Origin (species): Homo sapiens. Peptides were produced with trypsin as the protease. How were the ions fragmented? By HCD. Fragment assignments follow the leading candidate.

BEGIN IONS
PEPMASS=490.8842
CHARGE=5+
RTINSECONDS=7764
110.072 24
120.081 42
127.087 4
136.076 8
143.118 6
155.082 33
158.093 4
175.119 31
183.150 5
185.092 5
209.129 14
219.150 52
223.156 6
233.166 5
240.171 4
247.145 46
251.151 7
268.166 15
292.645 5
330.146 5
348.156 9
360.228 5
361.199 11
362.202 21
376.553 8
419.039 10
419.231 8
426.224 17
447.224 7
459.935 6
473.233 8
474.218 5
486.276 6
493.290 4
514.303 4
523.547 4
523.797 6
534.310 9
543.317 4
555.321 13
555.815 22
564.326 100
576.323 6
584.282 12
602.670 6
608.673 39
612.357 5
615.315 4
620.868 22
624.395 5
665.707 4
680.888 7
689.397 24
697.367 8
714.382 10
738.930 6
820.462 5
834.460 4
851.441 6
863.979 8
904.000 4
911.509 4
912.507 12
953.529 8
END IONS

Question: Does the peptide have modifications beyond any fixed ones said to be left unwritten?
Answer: No, nothing to report.

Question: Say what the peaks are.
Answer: immonium H 110.072; immonium F 120.081; int PG-CO 127.087; immonium Y 136.076; int PG 155.082; y1-NH3 158.093; y1 175.119; int PS 185.092; a2 219.150; int HI-CO 223.156; b2 247.145; int HI 251.151; int LPG 268.166; int PSY-H2O 330.146; int PSY 348.156; b3 360.228; y9^3+ 376.553; y18^5+ 419.039; int PSYV 447.224; y11^3+ 459.935; b5 514.303; y9-H2O^2+ 555.321; y9-NH3^2+ 555.815; y9^2+ 564.326; y14^3+ 576.323; int PSYVH 584.282; y15^3+ 608.673; y10-NH3^2+ 612.357; int PGLPSY 615.315; y10^2+ 620.868; y5 624.395; y11-NH3^2+ 680.888; y11^2+ 689.397; int PSYVHI 697.367; y12^2+ 738.930; y13^2+ 820.462; y14^2+ 863.979; y15-NH3^2+ 904.000; y15^2+ 912.507; b17-H2O^2+ 953.529

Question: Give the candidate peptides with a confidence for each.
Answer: VFLPGLPSYVHIPSYRPPVRR 99%